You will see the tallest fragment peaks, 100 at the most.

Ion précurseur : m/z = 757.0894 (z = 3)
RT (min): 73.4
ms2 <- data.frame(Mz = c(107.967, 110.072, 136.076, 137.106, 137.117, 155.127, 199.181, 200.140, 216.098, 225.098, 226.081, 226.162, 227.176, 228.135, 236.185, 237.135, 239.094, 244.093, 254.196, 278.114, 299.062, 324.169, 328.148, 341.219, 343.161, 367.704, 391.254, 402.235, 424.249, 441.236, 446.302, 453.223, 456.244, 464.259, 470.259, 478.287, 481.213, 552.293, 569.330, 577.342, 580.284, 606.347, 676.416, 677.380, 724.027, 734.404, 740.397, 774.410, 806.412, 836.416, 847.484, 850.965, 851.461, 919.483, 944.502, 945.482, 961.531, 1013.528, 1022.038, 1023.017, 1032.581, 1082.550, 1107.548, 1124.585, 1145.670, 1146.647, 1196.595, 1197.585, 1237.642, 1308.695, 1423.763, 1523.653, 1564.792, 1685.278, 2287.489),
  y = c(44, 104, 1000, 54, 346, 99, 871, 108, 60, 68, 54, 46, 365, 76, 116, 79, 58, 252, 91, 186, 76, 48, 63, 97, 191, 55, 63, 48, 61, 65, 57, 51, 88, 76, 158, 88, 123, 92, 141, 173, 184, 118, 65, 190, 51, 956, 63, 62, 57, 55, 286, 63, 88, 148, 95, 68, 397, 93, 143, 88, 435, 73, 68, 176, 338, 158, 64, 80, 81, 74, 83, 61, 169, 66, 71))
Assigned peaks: y_1 +K(+8.01) 155.13, y_2 +V 254.20, y_3 +H 391.25, y_4 +S 478.29, y_5 +Q 606.35, y_6 +A 677.38, y_7 +G 734.40, y_7²⁺ 367.70, y_8 +L 847.48, y_8²⁺ 424.25, y_9 +N 961.53, y_10 +Y 1124.59, y_14 1564.79, y_15²⁺ +K(+8.01) 850.97, y_18²⁺ +NEV 1022.04, b_2 +II 227.18, b_3 +N 341.22, b_4 +E 470.26, b_5 +V 569.33, b_9 1032.58, b_10 +I 1145.67, y_1-H2O 137.12, y_2-H2O 236.19, y_9-NH3 944.50, y_10-NH3 1107.55, y_14-NH3²⁺ 774.41, y_18-NH3²⁺ 1013.53, b_5-NH3 552.29, a_2 199.18, int IN-CO 200.14, int QS 216.10, int SH 225.10, int NE-H2O 226.08, int IN 228.14, int HV 237.14, int NE 244.09, int YN 278.11, int SHV 324.17, int PTE 328.15, int NEV 343.16, int PTEI 441.24, int INEV 456.24, int K(+8.01)PTE 464.26, immonium H 110.07, immonium Y 136.08, y_15²⁺ iso1 851.46
Matches:
1. IINEVK(+8.01)PTEIYNLGAQSHVK(+8.01)	0.99
Calculated monoisotopic mass: 2268.2449 Da | Matched intensity: 79% | Cleavages seen: 16 of 19 | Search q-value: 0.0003 | Protein: GDP-mannose 4,6 dehydratase (GMDS, O60547) | Protein positions: 96-115 | Protein's organism: Homo sapiens | Order not fixed by the main ion series: P7-E9

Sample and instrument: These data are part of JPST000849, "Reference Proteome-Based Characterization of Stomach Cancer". Source organism: Homo sapiens. The sample: strain: SNU-1; material: cells; health: stomach cancer; fraction: fraction 7. Digested with trypsin. The instrument in this experiment was Q Exactive; ions were fragmented by HCD.